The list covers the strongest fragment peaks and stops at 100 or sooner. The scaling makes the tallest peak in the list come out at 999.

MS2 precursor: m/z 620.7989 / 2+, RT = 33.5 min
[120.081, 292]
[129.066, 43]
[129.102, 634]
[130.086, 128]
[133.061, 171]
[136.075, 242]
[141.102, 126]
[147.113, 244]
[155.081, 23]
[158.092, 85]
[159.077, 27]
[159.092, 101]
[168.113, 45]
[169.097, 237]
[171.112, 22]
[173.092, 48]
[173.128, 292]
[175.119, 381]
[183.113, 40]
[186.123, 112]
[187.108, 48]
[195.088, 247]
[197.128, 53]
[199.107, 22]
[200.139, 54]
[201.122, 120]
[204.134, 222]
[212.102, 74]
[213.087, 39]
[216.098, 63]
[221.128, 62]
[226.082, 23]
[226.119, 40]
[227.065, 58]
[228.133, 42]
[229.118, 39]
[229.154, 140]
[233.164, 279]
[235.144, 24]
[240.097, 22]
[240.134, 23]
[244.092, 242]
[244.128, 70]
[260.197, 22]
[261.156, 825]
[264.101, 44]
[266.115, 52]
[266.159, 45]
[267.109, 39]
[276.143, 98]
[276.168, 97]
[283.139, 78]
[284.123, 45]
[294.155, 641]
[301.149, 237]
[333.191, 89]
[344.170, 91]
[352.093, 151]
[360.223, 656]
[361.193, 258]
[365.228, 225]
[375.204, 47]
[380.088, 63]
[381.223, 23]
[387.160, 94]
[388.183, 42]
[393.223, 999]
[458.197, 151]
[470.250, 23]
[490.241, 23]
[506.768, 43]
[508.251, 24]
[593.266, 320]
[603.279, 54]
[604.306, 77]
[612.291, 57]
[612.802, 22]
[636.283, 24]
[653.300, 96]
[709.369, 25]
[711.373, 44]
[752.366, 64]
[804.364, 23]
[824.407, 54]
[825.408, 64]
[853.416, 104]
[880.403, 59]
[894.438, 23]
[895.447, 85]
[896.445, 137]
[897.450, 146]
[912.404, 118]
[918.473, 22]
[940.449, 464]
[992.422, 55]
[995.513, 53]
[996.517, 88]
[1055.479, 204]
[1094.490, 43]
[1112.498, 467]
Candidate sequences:
- KGN(deam)STVYEWR (prob. 99%)
Modified residues: deamidation on N3; Molecular formula: C55H81N15O18; Monoisotopic mass: 1239.5884 Da; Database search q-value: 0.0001; Precursor neutral mass: 1239.583 Da
Identified fragments: immonium Y 136.075 | y1-NH3 158.092 | immonium W 159.092 | b2-H2O 168.113 | b2-NH3 169.097 | y1 175.119 | b2 186.123 | b3-H2O 283.139 | b3-NH3 284.123 | b3 301.149 | y2-NH3 344.170 | y2 361.193 | b4 388.183 | y3 490.241 | precursor-NH3²⁺ 612.291 | y4-NH3 636.283 | y4 653.300 | y5 752.366 | y6 853.416 | b8 880.403 | y7 940.449 | y8 1055.479 | y9-H2O 1094.490 | y9 1112.498

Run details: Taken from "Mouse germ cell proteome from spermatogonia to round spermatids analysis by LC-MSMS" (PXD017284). The sample was sourced from Mus musculus. Sample details: material: male germ cells; time: round spermatids; fraction: fraction 1. The digesting enzyme was trypsin. The mass spectrometer used was Q Exactive HF, with HCD as the fragmentation method.